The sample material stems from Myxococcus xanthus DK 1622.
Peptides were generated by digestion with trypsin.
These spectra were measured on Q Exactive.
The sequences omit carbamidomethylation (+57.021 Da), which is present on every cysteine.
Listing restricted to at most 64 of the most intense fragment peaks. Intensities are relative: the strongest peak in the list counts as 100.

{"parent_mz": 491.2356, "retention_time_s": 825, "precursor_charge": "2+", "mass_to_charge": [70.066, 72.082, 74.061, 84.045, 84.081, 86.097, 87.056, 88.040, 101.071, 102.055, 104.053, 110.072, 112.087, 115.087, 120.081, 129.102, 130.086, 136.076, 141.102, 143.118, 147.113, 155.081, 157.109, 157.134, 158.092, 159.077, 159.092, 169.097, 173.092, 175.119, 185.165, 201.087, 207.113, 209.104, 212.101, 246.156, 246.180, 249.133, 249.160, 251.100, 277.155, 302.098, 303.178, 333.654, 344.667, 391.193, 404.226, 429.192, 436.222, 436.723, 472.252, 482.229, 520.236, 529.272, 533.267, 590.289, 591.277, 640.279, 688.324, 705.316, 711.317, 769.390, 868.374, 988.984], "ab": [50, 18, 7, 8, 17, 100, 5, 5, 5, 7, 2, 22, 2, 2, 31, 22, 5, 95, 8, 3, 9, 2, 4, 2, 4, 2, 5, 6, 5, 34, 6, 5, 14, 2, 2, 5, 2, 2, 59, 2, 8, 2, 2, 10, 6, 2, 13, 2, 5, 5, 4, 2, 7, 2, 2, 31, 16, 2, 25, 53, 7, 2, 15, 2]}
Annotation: 175.119 = y1 +R, 303.178 = y3 +AG, 404.226 = y4 +T, 533.267 = y5 +E, 590.289 = y6 +G, 705.316 = y7 +D, 868.374 = y8 +Y, 277.155 = b2 +LY, 157.109 = y1-H2O, 158.092 = y1-NH3, 249.160 = a2, 482.229 = prec-H2O^2+, 155.081 = internal TA-H2O, 173.092 = internal TA, 302.098 = internal DGE, 74.061 = Imm-T, 84.045 = Imm-E-H2O, 86.097 = Imm-L/I, 88.040 = Imm-D, 102.055 = Imm-E, 112.087 = Imm-R-NH3, 136.076 = Imm-Y
Shortlist:
1. LYDGETAGR (98%)
Chemical formula: C41H64N12O16; Monoisotopic mass: 980.4563 Da; From protein: Triosephosphate isomerase (tpiA, Q1D8I9); Species: Myxococcus xanthus; Order not fixed by the main ion series: A7-G8